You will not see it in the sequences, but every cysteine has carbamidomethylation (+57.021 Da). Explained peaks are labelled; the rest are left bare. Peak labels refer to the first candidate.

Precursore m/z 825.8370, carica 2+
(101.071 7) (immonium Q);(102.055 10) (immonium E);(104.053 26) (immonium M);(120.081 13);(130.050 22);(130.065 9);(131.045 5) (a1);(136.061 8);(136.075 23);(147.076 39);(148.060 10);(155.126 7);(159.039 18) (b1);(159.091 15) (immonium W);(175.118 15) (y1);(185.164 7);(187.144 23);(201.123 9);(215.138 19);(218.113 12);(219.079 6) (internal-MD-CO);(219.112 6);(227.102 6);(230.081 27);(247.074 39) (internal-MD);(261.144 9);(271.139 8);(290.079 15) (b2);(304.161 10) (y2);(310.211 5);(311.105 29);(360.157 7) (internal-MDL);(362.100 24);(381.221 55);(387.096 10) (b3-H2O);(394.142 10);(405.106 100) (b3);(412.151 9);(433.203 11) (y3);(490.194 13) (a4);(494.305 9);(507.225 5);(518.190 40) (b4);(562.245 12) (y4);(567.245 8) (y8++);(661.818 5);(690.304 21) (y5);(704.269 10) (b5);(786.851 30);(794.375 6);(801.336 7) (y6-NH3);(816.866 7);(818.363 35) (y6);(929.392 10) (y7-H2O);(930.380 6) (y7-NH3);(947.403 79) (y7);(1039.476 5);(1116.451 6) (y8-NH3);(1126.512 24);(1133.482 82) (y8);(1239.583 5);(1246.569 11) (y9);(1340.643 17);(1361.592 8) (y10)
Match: [Carbamyl]-DMDLWEQQEEER - almost certain, 99%
Chemical formula: C67H99N19O28S
Monoisotopic mass: 1649.6628 Da
Bonds covered: 11 of 11
Order taken from the database: none

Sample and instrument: Origin (species): Homo sapiens. The sample: material: cells; strain: 143B.TK- and its rho0 derivative (mixed); method: SILAC labelling, Q Exactive; silac mix: rho0 cells versus parental 143B.TK- cells; fraction: pH 3. The digest was prepared with trypsin. Spectra were acquired by HCD fragmentation.